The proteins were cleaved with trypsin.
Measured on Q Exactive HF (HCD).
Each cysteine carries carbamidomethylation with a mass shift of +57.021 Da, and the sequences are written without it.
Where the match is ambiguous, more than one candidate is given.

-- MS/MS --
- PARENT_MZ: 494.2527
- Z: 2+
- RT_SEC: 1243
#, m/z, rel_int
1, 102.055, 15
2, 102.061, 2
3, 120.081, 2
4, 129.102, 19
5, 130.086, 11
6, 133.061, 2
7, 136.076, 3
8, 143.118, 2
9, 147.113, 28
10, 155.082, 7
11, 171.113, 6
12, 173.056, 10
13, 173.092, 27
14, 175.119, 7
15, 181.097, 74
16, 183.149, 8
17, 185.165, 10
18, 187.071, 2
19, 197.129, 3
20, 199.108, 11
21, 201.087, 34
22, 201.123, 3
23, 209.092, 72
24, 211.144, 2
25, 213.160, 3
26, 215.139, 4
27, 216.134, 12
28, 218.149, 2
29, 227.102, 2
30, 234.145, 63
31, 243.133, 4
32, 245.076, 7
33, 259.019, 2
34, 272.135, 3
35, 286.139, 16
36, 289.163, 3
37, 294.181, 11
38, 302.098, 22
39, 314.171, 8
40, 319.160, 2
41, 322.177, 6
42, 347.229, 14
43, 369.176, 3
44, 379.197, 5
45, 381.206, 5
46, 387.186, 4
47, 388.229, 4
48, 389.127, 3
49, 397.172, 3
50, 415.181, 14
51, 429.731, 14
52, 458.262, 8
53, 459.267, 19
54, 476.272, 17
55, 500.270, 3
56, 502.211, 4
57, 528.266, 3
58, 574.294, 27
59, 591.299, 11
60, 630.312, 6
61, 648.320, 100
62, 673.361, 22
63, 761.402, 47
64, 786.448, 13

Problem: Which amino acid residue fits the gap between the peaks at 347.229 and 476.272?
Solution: The difference is 129.043, which corresponds to glutamate (E), residue mass 129.043.

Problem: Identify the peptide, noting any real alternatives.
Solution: EPLGDEISK - 99%

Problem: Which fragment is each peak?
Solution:
| m/z | ion |
|---|---|
| 648.320 | y6 |
| 209.092 | b2-H2O |
| 234.145 | y2 |
| 761.402 | y7 |
| 147.113 | y1 |
| 302.098 | GDE internal |
| 129.102 | y1-H2O |
| 476.272 | y4 |
| 286.139 | LGD internal |
| 102.055 | a1 |
| 429.731 | y8++ |
| 347.229 | y3 |
| 415.181 | LGDE internal |
| 216.134 | y2-H2O |
| 591.299 | y5 |
| 199.108 | a2 |
| 130.086 | y1-NH3 |
| 173.056 | GD internal |
| 458.262 | y4-H2O |
| 183.149 | PL-CO internal |
| 245.076 | DE internal |
| 171.113 | LG internal |
| 630.312 | y6-H2O |
| 322.177 | b3-H2O |
| 379.197 | b4-H2O |
| 381.206 | y7++ |
| 215.139 | EI-CO internal |
| 243.133 | EI internal |
| 201.123 | IS internal |
| 143.118 | LG-CO internal |
| 227.102 | b2 |
| 211.144 | PL internal |

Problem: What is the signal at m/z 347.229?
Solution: The ion y3 gives the peak at m/z 347.229; it corresponds to the last 3 residues (ISK), charge 1+.

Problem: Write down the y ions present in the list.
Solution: y1, y2, y3, y4, y5, y6, y7 and y8.

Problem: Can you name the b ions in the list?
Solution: b2.

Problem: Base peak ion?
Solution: m/z: 648.320 | Ion: y6 | Description: the last 6 residues (GDEISK), charge 1+